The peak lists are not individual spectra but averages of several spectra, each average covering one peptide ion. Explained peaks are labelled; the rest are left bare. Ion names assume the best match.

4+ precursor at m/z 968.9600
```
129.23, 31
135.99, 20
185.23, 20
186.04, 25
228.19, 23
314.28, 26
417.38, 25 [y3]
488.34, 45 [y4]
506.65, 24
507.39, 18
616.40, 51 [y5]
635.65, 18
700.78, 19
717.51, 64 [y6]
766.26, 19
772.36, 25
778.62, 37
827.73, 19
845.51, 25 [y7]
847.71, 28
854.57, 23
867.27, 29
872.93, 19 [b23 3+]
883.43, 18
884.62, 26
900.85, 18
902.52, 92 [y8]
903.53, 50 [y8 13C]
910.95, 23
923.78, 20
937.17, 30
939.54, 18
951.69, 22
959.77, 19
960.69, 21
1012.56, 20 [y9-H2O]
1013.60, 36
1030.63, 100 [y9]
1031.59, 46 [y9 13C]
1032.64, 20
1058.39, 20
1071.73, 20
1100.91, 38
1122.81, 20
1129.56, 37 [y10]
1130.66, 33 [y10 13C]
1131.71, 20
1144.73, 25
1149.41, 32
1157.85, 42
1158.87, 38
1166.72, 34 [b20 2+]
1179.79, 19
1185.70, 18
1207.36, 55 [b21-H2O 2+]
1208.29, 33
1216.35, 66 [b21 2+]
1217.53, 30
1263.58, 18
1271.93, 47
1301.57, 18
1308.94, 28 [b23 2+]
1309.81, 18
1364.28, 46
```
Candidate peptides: {"QEIDIELHGEDQTWIHNDSAVQGQVQGQTQAQNR": "probable, 90%"}
Molecular formula: C161H250N52O60
Explained intensity: 40%
Bond coverage: 11 of 33

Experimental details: Sample source (organism): Zea mays. Precursors were fragmented using HCD. Expect fragment mass errors of up to 0.5 m/z.